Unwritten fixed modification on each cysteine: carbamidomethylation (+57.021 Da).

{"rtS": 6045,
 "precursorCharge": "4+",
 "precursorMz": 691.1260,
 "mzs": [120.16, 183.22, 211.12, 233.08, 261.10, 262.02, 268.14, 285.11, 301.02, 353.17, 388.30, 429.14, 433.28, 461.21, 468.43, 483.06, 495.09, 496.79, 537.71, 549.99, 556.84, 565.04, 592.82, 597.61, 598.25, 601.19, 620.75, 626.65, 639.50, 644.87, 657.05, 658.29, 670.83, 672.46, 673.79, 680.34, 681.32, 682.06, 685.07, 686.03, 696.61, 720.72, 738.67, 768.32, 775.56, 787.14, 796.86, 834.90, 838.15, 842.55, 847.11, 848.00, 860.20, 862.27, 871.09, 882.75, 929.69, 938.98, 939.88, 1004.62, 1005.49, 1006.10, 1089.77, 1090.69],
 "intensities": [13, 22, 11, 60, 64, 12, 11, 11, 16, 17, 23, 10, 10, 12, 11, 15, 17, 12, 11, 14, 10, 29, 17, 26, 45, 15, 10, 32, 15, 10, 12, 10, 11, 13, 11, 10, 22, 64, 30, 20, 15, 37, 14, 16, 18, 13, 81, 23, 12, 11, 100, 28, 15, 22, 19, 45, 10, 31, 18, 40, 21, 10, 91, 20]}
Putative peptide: FLLPLGLMLAPGMRFDVDGKEVTGGK
Chance of being right: 90%
Modified residues: none
Molecular formula: C126H205N31O34S2
Theoretical neutral mass: 2760.4707 Da
Precursor error: +1.5 ppm
Bond coverage: 8 of 25
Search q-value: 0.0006
Source protein: Invasion-associated locus B family protein (BK022_24090, A0A1S1P127)
Organism: Methylorubrum extorquens
Residues whose order the peaks leave open: F1-L3, P4-L5, G6-L7, P11-D18, G19-E21, V22-K26
Ions assigned: 847.11 is y16²⁺; 1089.77 is y21²⁺; 796.86 is y23³⁺; 261.10 is y3 or b2; 233.08 is a2; 882.75 is y17²⁺; 1004.62 is y19²⁺; 626.65 is y18³⁺ or y12²⁺; 938.98 is y18²⁺; 388.30 is y8²⁺; 775.56 is y8; 120.16 is F immonium; 461.21 is y5

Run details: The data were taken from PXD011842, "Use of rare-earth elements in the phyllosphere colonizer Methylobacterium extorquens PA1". The sample analysed here came from Methylorubrum extorquens PA1. Recorded for this sample: strain: PA1; material: bacterial cells; setting: in planta (Arabidopsis thaliana phyllosphere). Enzymatic digestion was performed using trypsin. MS instrument: Orbitrap Fusion | fragmentation: HCD. The fragment scans are low resolution (about ±0.5 m/z).